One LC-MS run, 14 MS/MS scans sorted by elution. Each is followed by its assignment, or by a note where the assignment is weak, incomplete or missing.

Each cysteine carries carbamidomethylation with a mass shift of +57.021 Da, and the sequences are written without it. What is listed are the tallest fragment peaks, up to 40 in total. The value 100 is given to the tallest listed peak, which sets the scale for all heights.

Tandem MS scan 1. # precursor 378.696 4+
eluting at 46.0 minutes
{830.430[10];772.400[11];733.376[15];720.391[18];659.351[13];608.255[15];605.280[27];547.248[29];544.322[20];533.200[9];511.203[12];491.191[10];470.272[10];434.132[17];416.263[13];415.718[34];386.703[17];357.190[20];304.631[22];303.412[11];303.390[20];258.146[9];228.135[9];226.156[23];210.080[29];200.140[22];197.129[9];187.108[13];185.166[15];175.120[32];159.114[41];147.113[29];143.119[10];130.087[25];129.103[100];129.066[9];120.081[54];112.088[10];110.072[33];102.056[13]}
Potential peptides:
- NSEHVIPKEEAEK with an M+2 precursor, strong
- N[+0.9840]SEHVIPKEEAEK with an M+1 precursor, very weak
A deamidated peptide is hard to tell from a heavier isotope of the unmodified one.
Elemental formula: C64H104N18O24 | Monoisotopic mass: 1508.7471 Da | Share of listed intensity explained: 35% | Order taken from the database: N1-I6, E9-E12
Peak assignments, assuming the first:
{830.430[10] [y7+];772.400[11] [unassigned];733.376[15] [y6+];720.391[18] [unassigned];659.351[13] [unassigned];608.255[15] [unassigned];605.280[27] [y5+];547.248[29] [unassigned];544.322[20] [unassigned];533.200[9] [unassigned];511.203[12] [unassigned];491.191[10] [unassigned];470.272[10] [unassigned];434.132[17] [unassigned];416.263[13] [unassigned];415.718[34] [y7++];386.703[17] [unassigned];357.190[20] [unassigned];304.631[22] [unassigned];303.412[11] [unassigned];303.390[20] [unassigned];258.146[9] [y2-H2O+];228.135[9] [unassigned];226.156[23] [unassigned];210.080[29] [unassigned];200.140[22] [unassigned];197.129[9] [unassigned];187.108[13] [unassigned];185.166[15] [unassigned];175.120[32] [unassigned];159.114[41] [unassigned];147.113[29] [y1+];143.119[10] [unassigned];130.087[25] [y1-NH3+];129.103[100] [y1-H2O+];129.066[9] [unassigned];120.081[54] [unassigned];112.088[10] [unassigned];110.072[33] [Imm-H];102.056[13] [Imm-E]}

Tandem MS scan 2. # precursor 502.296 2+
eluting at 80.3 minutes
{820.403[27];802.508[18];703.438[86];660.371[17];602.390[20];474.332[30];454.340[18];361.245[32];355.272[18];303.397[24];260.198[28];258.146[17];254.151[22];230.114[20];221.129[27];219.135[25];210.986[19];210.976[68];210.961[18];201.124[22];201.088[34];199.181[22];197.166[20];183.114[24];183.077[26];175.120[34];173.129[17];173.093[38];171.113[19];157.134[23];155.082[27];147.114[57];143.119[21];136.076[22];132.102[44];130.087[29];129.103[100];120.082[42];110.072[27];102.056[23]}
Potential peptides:
- EAVTQLTLK with an M+1 precursor, very strong
Elemental formula: C44H79N11O15 | Monoisotopic mass: 1001.5757 Da | Share of listed intensity explained: 43% | Order taken from the database: E1-A2
Peak assignments:
{820.403[27] [unassigned];802.508[18] [y7+];703.438[86] [y6+];660.371[17] [unassigned];602.390[20] [y5+];474.332[30] [y4+];454.340[18] [unassigned];361.245[32] [y3+];355.272[18] [unassigned];303.397[24] [unassigned];260.198[28] [y2+];258.146[17] [unassigned];254.151[22] [unassigned];230.114[20] [unassigned];221.129[27] [unassigned];219.135[25] [unassigned];210.986[19] [unassigned];210.976[68] [unassigned];210.961[18] [unassigned];201.124[22] [unassigned];201.088[34] [b2+];199.181[22] [unassigned];197.166[20] [unassigned];183.114[24] [unassigned];183.077[26] [b2-H2O+];175.120[34] [unassigned];173.129[17] [unassigned];173.093[38] [a2+];171.113[19] [unassigned];157.134[23] [unassigned];155.082[27] [unassigned];147.114[57] [y1+];143.119[21] [unassigned];136.076[22] [unassigned];132.102[44] [unassigned];130.087[29] [y1-NH3+];129.103[100] [y1-H2O+];120.082[42] [unassigned];110.072[27] [unassigned];102.056[23] [a1+]}

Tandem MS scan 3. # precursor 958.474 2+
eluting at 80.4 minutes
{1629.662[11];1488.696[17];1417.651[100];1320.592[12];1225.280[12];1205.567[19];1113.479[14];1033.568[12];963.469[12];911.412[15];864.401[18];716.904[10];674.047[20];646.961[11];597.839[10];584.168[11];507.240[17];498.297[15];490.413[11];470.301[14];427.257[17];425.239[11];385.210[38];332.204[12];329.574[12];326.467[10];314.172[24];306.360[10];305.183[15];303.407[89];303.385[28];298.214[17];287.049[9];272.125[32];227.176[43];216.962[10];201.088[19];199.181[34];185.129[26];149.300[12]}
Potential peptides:
- ILAEAPDGGQVEEVSDTGK with an M+1 precursor, very strong
Elemental formula: C80H131N21O33 | Monoisotopic mass: 1913.9218 Da | Share of listed intensity explained: 59% | Order taken from the database: G8-Q10, E12-V14, S15-D16, T17-K19
Peak assignments:
{1629.662[11] [unassigned];1488.696[17] [y15+];1417.651[100] [y14+];1320.592[12] [y13+];1225.280[12] [unassigned];1205.567[19] [y12+];1113.479[14] [unassigned];1033.568[12] [unassigned];963.469[12] [y9+];911.412[15] [unassigned];864.401[18] [y8+];716.904[10] [unassigned];674.047[20] [unassigned];646.961[11] [unassigned];597.839[10] [unassigned];584.168[11] [unassigned];507.240[17] [y5+];498.297[15] [b5+];490.413[11] [unassigned];470.301[14] [a5+];427.257[17] [b4+];425.239[11] [unassigned];385.210[38] [internal-LAEA];332.204[12] [unassigned];329.574[12] [unassigned];326.467[10] [unassigned];314.172[24] [internal-LAE];306.360[10] [unassigned];305.183[15] [y3+];303.407[89] [unassigned];303.385[28] [unassigned];298.214[17] [b3+];287.049[9] [unassigned];272.125[32] [internal-AEA];227.176[43] [b2+];216.962[10] [unassigned];201.088[19] [internal-AE];199.181[34] [a2+];185.129[26] [internal-LA];149.300[12] [unassigned]}

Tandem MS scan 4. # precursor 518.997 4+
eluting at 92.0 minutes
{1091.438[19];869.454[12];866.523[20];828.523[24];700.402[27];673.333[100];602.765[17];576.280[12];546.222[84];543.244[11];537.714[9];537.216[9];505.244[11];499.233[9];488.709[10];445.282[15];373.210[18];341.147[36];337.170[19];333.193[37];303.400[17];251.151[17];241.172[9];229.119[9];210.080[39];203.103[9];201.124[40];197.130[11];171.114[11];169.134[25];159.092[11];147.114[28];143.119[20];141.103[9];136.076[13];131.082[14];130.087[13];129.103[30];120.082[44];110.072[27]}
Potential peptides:
- GGHGPHSTMNDLPVPAGDWK, strong
Elemental formula: C90H133N27O28S | Monoisotopic mass: 2071.9534 Da | Share of listed intensity explained: 65% | Order taken from the database: G1-H6, S7-N10, P13-V14, G17-D18
Peak assignments:
{1091.438[19] [b11+];869.454[12] [y8+];866.523[20] [unassigned];828.523[24] [unassigned];700.402[27] [unassigned];673.333[100] [y6+];602.765[17] [b12++];576.280[12] [y5+];546.222[84] [b11++];543.244[11] [b6+];537.714[9] [b11-NH3++];537.216[9] [b11-H2O++];505.244[11] [y4+];499.233[9] [unassigned];488.709[10] [b10++];445.282[15] [unassigned];373.210[18] [unassigned];341.147[36] [internal-PAGD];337.170[19] [y6++];333.193[37] [y2+];303.400[17] [unassigned];251.151[17] [unassigned];241.172[9] [unassigned];229.119[9] [internal-DL];210.080[39] [unassigned];203.103[9] [unassigned];201.124[40] [internal-DL-CO];197.130[11] [internal-PV];171.114[11] [unassigned];169.134[25] [internal-PV-CO];159.092[11] [Imm-W];147.114[28] [y1+];143.119[20] [unassigned];141.103[9] [unassigned];136.076[13] [unassigned];131.082[14] [unassigned];130.087[13] [y1-NH3+];129.103[30] [y1-H2O+];120.082[44] [unassigned];110.072[27] [Imm-H]}

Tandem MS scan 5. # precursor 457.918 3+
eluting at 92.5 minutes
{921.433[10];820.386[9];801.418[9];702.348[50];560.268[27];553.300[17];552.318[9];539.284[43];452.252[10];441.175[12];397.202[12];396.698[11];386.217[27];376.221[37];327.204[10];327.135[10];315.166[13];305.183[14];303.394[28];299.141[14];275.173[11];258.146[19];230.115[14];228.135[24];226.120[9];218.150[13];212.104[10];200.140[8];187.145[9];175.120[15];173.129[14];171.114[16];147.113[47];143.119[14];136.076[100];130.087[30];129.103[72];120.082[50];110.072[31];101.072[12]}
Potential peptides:
- GGLVAATVYYTQK with an M+1 precursor, very strong
Elemental formula: C63H99N15O19 | Monoisotopic mass: 1369.7242 Da | Share of listed intensity explained: 63% | Order taken from the database: G1-L3, A5-T7
Peak assignments:
{921.433[10] [unassigned];820.386[9] [unassigned];801.418[9] [y6+];702.348[50] [y5+];560.268[27] [unassigned];553.300[17] [unassigned];552.318[9] [b7-H2O+];539.284[43] [y4+];452.252[10] [unassigned];441.175[12] [unassigned];397.202[12] [unassigned];396.698[11] [unassigned];386.217[27] [unassigned];376.221[37] [y3+];327.204[10] [b4+];327.135[10] [internal-YY];315.166[13] [unassigned];305.183[14] [unassigned];303.394[28] [unassigned];299.141[14] [internal-YY-CO];275.173[11] [y2+];258.146[19] [y2-NH3+];230.115[14] [internal-TQ];228.135[24] [b3+];226.120[9] [unassigned];218.150[13] [unassigned];212.104[10] [internal-TQ-H2O];200.140[8] [a3+];187.145[9] [unassigned];175.120[15] [unassigned];173.129[14] [unassigned];171.114[16] [internal-GL];147.113[47] [y1+];143.119[14] [internal-GL-CO];136.076[100] [Imm-Y];130.087[30] [y1-NH3+];129.103[72] [y1-H2O+];120.082[50] [unassigned];110.072[31] [unassigned];101.072[12] [Imm-Q]}

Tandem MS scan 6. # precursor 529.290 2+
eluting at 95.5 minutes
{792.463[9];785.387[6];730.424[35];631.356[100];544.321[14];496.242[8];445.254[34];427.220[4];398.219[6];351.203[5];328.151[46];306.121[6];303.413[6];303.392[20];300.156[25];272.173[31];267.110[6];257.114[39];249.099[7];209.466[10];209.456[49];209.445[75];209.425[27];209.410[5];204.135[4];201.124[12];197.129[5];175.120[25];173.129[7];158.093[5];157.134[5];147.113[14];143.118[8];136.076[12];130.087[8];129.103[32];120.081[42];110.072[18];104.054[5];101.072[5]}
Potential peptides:
- [+27.9949]-IDAVSVGNVR, strong
Elemental formula: C44H76N14O16 | Monoisotopic mass: 1056.5564 Da | Share of listed intensity explained: 43% | Order taken from the database: I1-D2, G7-V9
Peak assignments:
{792.463[9] [unassigned];785.387[6] [unassigned];730.424[35] [y7+];631.356[100] [y6+];544.321[14] [y5+];496.242[8] [b5-H2O+];445.254[34] [y4+];427.220[4] [b4+];398.219[6] [unassigned];351.203[5] [unassigned];328.151[46] [b3+];306.121[6] [unassigned];303.413[6] [unassigned];303.392[20] [unassigned];300.156[25] [a3+];272.173[31] [unassigned];267.110[6] [unassigned];257.114[39] [b2+];249.099[7] [unassigned];209.466[10] [unassigned];209.456[49] [unassigned];209.445[75] [unassigned];209.425[27] [unassigned];209.410[5] [unassigned];204.135[4] [unassigned];201.124[12] [unassigned];197.129[5] [unassigned];175.120[25] [y1+];173.129[7] [unassigned];158.093[5] [y1-NH3+];157.134[5] [unassigned];147.113[14] [unassigned];143.118[8] [unassigned];136.076[12] [unassigned];130.087[8] [unassigned];129.103[32] [unassigned];120.081[42] [unassigned];110.072[18] [unassigned];104.054[5] [unassigned];101.072[5] [unassigned]}

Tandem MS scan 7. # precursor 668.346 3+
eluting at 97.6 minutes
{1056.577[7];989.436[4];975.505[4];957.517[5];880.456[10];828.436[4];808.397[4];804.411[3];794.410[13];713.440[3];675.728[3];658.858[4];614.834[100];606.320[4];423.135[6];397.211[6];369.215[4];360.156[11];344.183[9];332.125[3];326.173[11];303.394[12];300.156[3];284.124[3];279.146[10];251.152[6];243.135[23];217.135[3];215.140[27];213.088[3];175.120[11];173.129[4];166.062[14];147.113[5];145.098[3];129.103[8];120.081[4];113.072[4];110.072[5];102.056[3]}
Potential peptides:
- LETAPFDPRFPNQNVTR with an M+1 precursor, strong
Elemental formula: C89H136N26O27 | Monoisotopic mass: 2001.0068 Da | Share of listed intensity explained: 66% | Order taken from the database: L1-E2, P5-D7, P8-R9, P11-T16
Peak assignments:
{1056.577[7] [unassigned];989.436[4] [unassigned];975.505[4] [y8+];957.517[5] [unassigned];880.456[10] [y15++];828.436[4] [y7+];808.397[4] [unassigned];804.411[3] [unassigned];794.410[13] [y13++];713.440[3] [unassigned];675.728[3] [unassigned];658.858[4] [unassigned];614.834[100] [y10++];606.320[4] [y10-NH3++];423.135[6] [unassigned];397.211[6] [b4-H2O+];369.215[4] [unassigned];360.156[11] [internal-PFD];344.183[9] [b3+];332.125[3] [unassigned];326.173[11] [b3-H2O+];303.394[12] [unassigned];300.156[3] [unassigned];284.124[3] [unassigned];279.146[10] [unassigned];251.152[6] [unassigned];243.135[23] [b2+];217.135[3] [unassigned];215.140[27] [a2+];213.088[3] [internal-DP];175.120[11] [y1+];173.129[4] [unassigned];166.062[14] [unassigned];147.113[5] [unassigned];145.098[3] [unassigned];129.103[8] [unassigned];120.081[4] [Imm-F];113.072[4] [unassigned];110.072[5] [unassigned];102.056[3] [Imm-E]}

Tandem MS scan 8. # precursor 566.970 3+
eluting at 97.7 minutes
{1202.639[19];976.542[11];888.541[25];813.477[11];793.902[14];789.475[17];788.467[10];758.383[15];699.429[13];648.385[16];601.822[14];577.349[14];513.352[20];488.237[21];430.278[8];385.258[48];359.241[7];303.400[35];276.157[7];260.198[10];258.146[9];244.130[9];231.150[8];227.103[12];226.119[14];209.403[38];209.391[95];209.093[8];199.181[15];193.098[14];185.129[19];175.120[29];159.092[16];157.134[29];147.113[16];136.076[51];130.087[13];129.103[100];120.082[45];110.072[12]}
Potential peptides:
- KFGYPEYNWKPLR with an M+1 precursor, very strong
Elemental formula: C83H116N20O19 | Monoisotopic mass: 1696.8726 Da | Share of listed intensity explained: 31% | Order taken from the database: K1-Y4, P5-E6, P11-L12
Peak assignments:
{1202.639[19] [y9+];976.542[11] [y7+];888.541[25] [unassigned];813.477[11] [y6+];793.902[14] [unassigned];789.475[17] [unassigned];788.467[10] [unassigned];758.383[15] [unassigned];699.429[13] [y5+];648.385[16] [unassigned];601.822[14] [y9++];577.349[14] [unassigned];513.352[20] [y4+];488.237[21] [unassigned];430.278[8] [unassigned];385.258[48] [y3+];359.241[7] [unassigned];303.400[35] [unassigned];276.157[7] [unassigned];260.198[10] [unassigned];258.146[9] [unassigned];244.130[9] [unassigned];231.150[8] [unassigned];227.103[12] [unassigned];226.119[14] [unassigned];209.403[38] [unassigned];209.391[95] [unassigned];209.093[8] [unassigned];199.181[15] [unassigned];193.098[14] [unassigned];185.129[19] [unassigned];175.120[29] [y1+];159.092[16] [Imm-W];157.134[29] [unassigned];147.113[16] [unassigned];136.076[51] [Imm-Y];130.087[13] [unassigned];129.103[100] [unassigned];120.082[45] [Imm-F];110.072[12] [unassigned]}

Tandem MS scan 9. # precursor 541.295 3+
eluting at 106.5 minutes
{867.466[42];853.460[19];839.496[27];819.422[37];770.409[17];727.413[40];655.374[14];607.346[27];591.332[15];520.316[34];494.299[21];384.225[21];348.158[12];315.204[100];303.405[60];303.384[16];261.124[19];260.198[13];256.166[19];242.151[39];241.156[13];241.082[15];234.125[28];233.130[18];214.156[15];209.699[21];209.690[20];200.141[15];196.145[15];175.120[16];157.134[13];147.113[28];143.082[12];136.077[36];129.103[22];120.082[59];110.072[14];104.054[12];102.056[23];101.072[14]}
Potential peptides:
- AAIQIQEPYSPYLK with an M+1 precursor, very strong
Elemental formula: C76H117N17O22 | Monoisotopic mass: 1619.8559 Da | Share of listed intensity explained: 32% | Order taken from the database: I5-E7, P11-Y12
Peak assignments:
{867.466[42] [y7+];853.460[19] [unassigned];839.496[27] [unassigned];819.422[37] [unassigned];770.409[17] [y6+];727.413[40] [unassigned];655.374[14] [unassigned];607.346[27] [y5+];591.332[15] [unassigned];520.316[34] [y4+];494.299[21] [unassigned];384.225[21] [b4+];348.158[12] [internal-PYS];315.204[100] [unassigned];303.405[60] [unassigned];303.384[16] [unassigned];261.124[19] [unassigned];260.198[13] [y2+];256.166[19] [b3+];242.151[39] [unassigned];241.156[13] [unassigned];241.082[15] [unassigned];234.125[28] [unassigned];233.130[18] [unassigned];214.156[15] [unassigned];209.699[21] [unassigned];209.690[20] [unassigned];200.141[15] [unassigned];196.145[15] [unassigned];175.120[16] [unassigned];157.134[13] [unassigned];147.113[28] [y1+];143.082[12] [b2+];136.077[36] [Imm-Y];129.103[22] [y1-H2O+];120.082[59] [unassigned];110.072[14] [unassigned];104.054[12] [unassigned];102.056[23] [Imm-E];101.072[14] [Imm-Q]}

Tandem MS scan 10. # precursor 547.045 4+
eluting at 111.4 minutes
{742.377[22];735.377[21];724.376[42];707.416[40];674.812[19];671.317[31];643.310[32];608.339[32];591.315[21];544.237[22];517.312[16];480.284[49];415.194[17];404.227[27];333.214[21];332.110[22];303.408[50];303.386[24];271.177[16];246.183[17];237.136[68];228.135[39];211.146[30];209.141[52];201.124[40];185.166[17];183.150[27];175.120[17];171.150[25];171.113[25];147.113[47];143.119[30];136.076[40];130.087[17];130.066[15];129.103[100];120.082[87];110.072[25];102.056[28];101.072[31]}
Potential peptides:
- KFDGFSNEDKPLVVQFSVK with an M+1 precursor, strong
Elemental formula: C101H154N24O30 | Monoisotopic mass: 2183.1263 Da | Share of listed intensity explained: 38% | Order taken from the database: K1-V13
Peak assignments:
{742.377[22] [unassigned];735.377[21] [unassigned];724.376[42] [unassigned];707.416[40] [y6+];674.812[19] [unassigned];671.317[31] [unassigned];643.310[32] [unassigned];608.339[32] [y5+];591.315[21] [y5-NH3+];544.237[22] [unassigned];517.312[16] [unassigned];480.284[49] [y4+];415.194[17] [unassigned];404.227[27] [unassigned];333.214[21] [y3+];332.110[22] [unassigned];303.408[50] [unassigned];303.386[24] [unassigned];271.177[16] [unassigned];246.183[17] [y2+];237.136[68] [unassigned];228.135[39] [unassigned];211.146[30] [unassigned];209.141[52] [unassigned];201.124[40] [unassigned];185.166[17] [unassigned];183.150[27] [unassigned];175.120[17] [unassigned];171.150[25] [unassigned];171.113[25] [unassigned];147.113[47] [y1+];143.119[30] [unassigned];136.076[40] [unassigned];130.087[17] [y1-NH3+];130.066[15] [unassigned];129.103[100] [y1-H2O+];120.082[87] [Imm-F];110.072[25] [unassigned];102.056[28] [Imm-E];101.072[31] [Imm-Q]}

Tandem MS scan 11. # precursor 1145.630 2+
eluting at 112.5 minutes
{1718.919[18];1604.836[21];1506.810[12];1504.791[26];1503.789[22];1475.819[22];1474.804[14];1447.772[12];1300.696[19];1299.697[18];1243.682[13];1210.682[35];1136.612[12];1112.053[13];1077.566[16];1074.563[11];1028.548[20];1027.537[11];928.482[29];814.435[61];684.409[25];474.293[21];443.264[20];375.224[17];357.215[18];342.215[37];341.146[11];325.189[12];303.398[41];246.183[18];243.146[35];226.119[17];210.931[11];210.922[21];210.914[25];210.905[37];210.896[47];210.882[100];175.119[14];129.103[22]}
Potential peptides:
- NKVTQLTGFGTIVN[+0.9840]PNEVEVK with an M+2 precursor, moderate
- NKVTQLTGFGTIVNPNEVEVK with an M+3 precursor, very weak
A deamidated peptide is hard to tell from a heavier isotope of the unmodified one.
Peak assignments, assuming the first:
{1718.919[18] [unassigned];1604.836[21] [y15+];1506.810[12] [unassigned];1504.791[26] [y14+ isotope];1503.789[22] [y14+];1475.819[22] [b14+ isotope];1474.804[14] [b14+];1447.772[12] [unassigned];1300.696[19] [y12+ isotope];1299.697[18] [y12+];1243.682[13] [b12-NH3+];1210.682[35] [unassigned];1136.612[12] [unassigned];1112.053[13] [unassigned];1077.566[16] [unassigned];1074.563[11] [unassigned];1028.548[20] [b10-H2O+];1027.537[11] [unassigned];928.482[29] [unassigned];814.435[61] [y7+];684.409[25] [b6+];474.293[21] [y4+];443.264[20] [b4+];375.224[17] [y3+];357.215[18] [y3-H2O+];342.215[37] [b3+];341.146[11] [internal-PNE];325.189[12] [b3-NH3+];303.398[41] [unassigned];246.183[18] [y2+];243.146[35] [b2+];226.119[17] [b2-NH3+];210.931[11] [unassigned];210.922[21] [unassigned];210.914[25] [unassigned];210.905[37] [unassigned];210.896[47] [unassigned];210.882[100] [unassigned];175.119[14] [unassigned];129.103[22] [y1-H2O+]}

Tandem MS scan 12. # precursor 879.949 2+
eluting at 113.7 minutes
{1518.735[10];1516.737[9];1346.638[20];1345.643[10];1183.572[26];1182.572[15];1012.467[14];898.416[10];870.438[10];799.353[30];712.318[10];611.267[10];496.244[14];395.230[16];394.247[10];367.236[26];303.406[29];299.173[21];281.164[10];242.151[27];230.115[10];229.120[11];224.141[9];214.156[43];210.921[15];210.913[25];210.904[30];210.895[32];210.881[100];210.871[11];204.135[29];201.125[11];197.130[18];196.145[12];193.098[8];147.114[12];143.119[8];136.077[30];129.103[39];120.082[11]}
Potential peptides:
- QLGLYGLNVSTDYEGK with an M+2 precursor, very strong
Elemental formula: C78H121N19O27 | Monoisotopic mass: 1755.8679 Da | Share of listed intensity explained: 52% | Order taken from the database: Q1-L2, G6-L7, Y13-E14
Peak assignments:
{1518.735[10] [unassigned];1516.737[9] [unassigned];1346.638[20] [y12+ isotope];1345.643[10] [y12+];1183.572[26] [y11+ isotope];1182.572[15] [y11+];1012.467[14] [y9+];898.416[10] [y8+];870.438[10] [precursor-NH3++];799.353[30] [y7+];712.318[10] [y6+];611.267[10] [y5+];496.244[14] [y4+];395.230[16] [b4-NH3+];394.247[10] [b4-H2O+];367.236[26] [unassigned];303.406[29] [unassigned];299.173[21] [b3+];281.164[10] [b3-H2O+];242.151[27] [b2+];230.115[10] [unassigned];229.120[11] [unassigned];224.141[9] [b2-H2O+];214.156[43] [a2+];210.921[15] [unassigned];210.913[25] [unassigned];210.904[30] [unassigned];210.895[32] [unassigned];210.881[100] [unassigned];210.871[11] [unassigned];204.135[29] [y2+];201.125[11] [unassigned];197.130[18] [unassigned];196.145[12] [unassigned];193.098[8] [unassigned];147.114[12] [y1+];143.119[8] [unassigned];136.077[30] [Imm-Y];129.103[39] [y1-H2O+];120.082[11] [unassigned]}

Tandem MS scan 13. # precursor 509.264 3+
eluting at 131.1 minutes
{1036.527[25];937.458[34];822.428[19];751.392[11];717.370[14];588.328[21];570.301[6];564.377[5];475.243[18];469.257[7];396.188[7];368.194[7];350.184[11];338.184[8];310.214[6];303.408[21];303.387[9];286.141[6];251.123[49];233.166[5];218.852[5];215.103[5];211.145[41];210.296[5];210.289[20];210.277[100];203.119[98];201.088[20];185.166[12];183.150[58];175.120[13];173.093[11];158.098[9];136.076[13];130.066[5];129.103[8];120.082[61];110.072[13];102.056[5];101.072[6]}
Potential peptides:
- FMPLVDAYLHYR with an M+1 precursor, very strong
Elemental formula: C73H105N17O17S | Monoisotopic mass: 1523.7595 Da | Share of listed intensity explained: 37% | Order taken from the database: F1-L4
Peak assignments:
{1036.527[25] [y8+];937.458[34] [b8+];822.428[19] [y6+];751.392[11] [y5+];717.370[14] [unassigned];588.328[21] [b5+];570.301[6] [unassigned];564.377[5] [unassigned];475.243[18] [y3+];469.257[7] [unassigned];396.188[7] [unassigned];368.194[7] [unassigned];350.184[11] [unassigned];338.184[8] [y2+];310.214[6] [internal-PLV];303.408[21] [unassigned];303.387[9] [unassigned];286.141[6] [internal-VDA];251.123[49] [a2+];233.166[5] [unassigned];218.852[5] [unassigned];215.103[5] [unassigned];211.145[41] [unassigned];210.296[5] [unassigned];210.289[20] [unassigned];210.277[100] [unassigned];203.119[98] [unassigned];201.088[20] [unassigned];185.166[12] [unassigned];183.150[58] [unassigned];175.120[13] [y1+];173.093[11] [unassigned];158.098[9] [unassigned];136.076[13] [Imm-Y];130.066[5] [unassigned];129.103[8] [unassigned];120.082[61] [Imm-F];110.072[13] [Imm-H];102.056[5] [unassigned];101.072[6] [unassigned]}

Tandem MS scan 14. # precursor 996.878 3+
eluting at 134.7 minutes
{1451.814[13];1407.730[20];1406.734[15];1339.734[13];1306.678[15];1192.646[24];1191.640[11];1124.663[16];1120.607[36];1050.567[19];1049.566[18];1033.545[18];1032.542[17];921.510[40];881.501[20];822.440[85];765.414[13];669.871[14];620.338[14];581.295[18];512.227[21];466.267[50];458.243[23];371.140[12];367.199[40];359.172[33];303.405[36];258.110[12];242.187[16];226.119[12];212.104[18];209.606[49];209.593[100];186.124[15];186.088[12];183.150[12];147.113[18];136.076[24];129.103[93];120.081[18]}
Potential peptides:
- LKKPNWNPFNVLQTNAAQVGALDVGYK with an M+3 precursor, weak
- LKKPNWNPFNVLQTN[+0.9840]AAQVGALDVGYK with an M+2 precursor, weak
A deamidated peptide is hard to tell from a heavier isotope of the unmodified one.
Peak assignments, assuming the first:
{1451.814[13] [b12+];1407.730[20] [y14+ isotope];1406.734[15] [y14+];1339.734[13] [unassigned];1306.678[15] [unassigned];1192.646[24] [y12+ isotope];1191.640[11] [y12+];1124.663[16] [unassigned];1120.607[36] [y11+];1050.567[19] [y10+ isotope];1049.566[18] [y10+];1033.545[18] [y10-NH3+ isotope];1032.542[17] [y10-NH3+];921.510[40] [y9+];881.501[20] [b7+];822.440[85] [y8+];765.414[13] [y7+];669.871[14] [b11++];620.338[14] [b10++];581.295[18] [y5+];512.227[21] [internal-PNWN];466.267[50] [y4+];458.243[23] [internal-PFNV];371.140[12] [unassigned];367.199[40] [y3+];359.172[33] [internal-NPF];303.405[36] [unassigned];258.110[12] [unassigned];242.187[16] [b2+];226.119[12] [unassigned];212.104[18] [internal-PN];209.606[49] [unassigned];209.593[100] [unassigned];186.124[15] [unassigned];186.088[12] [internal-NA];183.150[12] [unassigned];147.113[18] [y1+];136.076[24] [Imm-Y];129.103[93] [y1-H2O+];120.081[18] [Imm-F]}

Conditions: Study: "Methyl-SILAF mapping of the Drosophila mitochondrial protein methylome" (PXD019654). Species of origin: Drosophila melanogaster. The peptides result from digestion with trypsin. Peptide fragmentation: HCD.